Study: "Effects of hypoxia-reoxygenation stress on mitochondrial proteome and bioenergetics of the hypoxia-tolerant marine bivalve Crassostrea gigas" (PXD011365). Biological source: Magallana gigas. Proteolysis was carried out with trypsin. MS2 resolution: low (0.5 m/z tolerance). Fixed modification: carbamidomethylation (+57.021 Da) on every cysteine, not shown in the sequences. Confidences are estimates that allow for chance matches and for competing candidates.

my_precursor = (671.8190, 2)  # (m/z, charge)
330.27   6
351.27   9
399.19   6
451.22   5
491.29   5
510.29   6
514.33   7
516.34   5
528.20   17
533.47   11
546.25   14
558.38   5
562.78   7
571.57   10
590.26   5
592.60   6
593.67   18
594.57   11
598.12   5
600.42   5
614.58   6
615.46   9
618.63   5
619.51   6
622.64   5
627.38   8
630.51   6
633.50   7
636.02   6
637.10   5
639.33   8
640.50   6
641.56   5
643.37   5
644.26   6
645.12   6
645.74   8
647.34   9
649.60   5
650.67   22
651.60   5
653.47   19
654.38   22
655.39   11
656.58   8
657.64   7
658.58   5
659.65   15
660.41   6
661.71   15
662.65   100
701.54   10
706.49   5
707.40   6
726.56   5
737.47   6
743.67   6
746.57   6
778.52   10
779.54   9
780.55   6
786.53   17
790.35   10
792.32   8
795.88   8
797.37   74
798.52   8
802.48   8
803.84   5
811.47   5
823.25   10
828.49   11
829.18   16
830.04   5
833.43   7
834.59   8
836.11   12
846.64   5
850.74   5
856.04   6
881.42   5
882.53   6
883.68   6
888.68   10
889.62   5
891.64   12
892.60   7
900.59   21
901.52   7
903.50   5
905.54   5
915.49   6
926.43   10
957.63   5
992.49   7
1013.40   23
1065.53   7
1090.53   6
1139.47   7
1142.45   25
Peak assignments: {"351.27": "y3", "514.33": "y4", "797.37": "y6", "926.43": "y7", "1013.40": "y8", "1142.45": "y9", "330.27": "b3", "546.25": "b5", "643.37": "b6", "829.18": "b7", "992.49": "b8", "1139.47": "b9", "528.20": "b5-H2O", "662.65": "parent-H2O 2+", "798.52": "y6 iso1", "830.04": "b7 iso1"}
Best candidate: SLESEPWYFGK (0.99)
Chemical formula: C64H87N13O19 | Calculated mass: 1341.6241 Da | Precursor error: -0.5 ppm | Share of listed intensity explained: 33% | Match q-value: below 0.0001 | Neutral mass: 1341.623 Da